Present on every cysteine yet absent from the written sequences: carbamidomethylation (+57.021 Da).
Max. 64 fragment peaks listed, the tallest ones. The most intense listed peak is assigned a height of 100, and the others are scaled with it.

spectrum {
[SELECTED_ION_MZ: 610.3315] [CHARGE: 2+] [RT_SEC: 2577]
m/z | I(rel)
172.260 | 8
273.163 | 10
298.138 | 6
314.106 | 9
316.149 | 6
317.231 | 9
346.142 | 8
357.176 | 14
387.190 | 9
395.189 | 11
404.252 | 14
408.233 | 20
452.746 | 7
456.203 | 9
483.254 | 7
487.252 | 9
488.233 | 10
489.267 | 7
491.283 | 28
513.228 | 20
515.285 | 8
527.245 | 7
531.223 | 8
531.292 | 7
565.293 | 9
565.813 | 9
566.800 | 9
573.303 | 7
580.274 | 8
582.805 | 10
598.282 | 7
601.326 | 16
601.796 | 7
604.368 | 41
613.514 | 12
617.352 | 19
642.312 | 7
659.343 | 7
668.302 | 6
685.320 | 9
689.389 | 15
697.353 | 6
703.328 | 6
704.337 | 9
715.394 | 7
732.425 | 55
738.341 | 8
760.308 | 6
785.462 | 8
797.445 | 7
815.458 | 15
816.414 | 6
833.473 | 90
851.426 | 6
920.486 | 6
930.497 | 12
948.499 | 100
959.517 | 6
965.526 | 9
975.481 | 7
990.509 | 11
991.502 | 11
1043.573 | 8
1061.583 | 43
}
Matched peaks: 404.252 (y4), 491.283 (y5), 604.368 (y6), 732.425 (y7), 833.473 (y8), 948.499 (y9), 1061.583 (y10), 531.292 (y10²⁺), 387.190 (b4), 488.233 (b5), 816.414 (b8), 715.394 (y7-NH3), 815.458 (y8-H2O), 408.233 (y8-H2O²⁺), 930.497 (y9-H2O), 1043.573 (y10-H2O), 565.813 (y11-H2O²⁺), 598.282 (b6-H2O), 601.326 (parent-H2O²⁺), 298.138 (internal SLD-H2O), 316.149 (internal SLD)
Potential peptides: {"ASLDTQLSSAVK": "99%"}
Mods: none | Chemical formula: C51H90N14O20 | Share of listed intensity explained: 57% | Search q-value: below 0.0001 | Protein match: LemA protein (SAMN05444388_106140, A0A1M5Q0B3) | Residues: 86-97 | Species: Flavobacterium johnsoniae

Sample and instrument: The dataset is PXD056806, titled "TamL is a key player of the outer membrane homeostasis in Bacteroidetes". Organism of origin: Flavobacterium johnsoniae. Conditions of this sample: medium: CYE medium. Digestion of the proteins employed trypsin. Instrument | timsTOF Pro.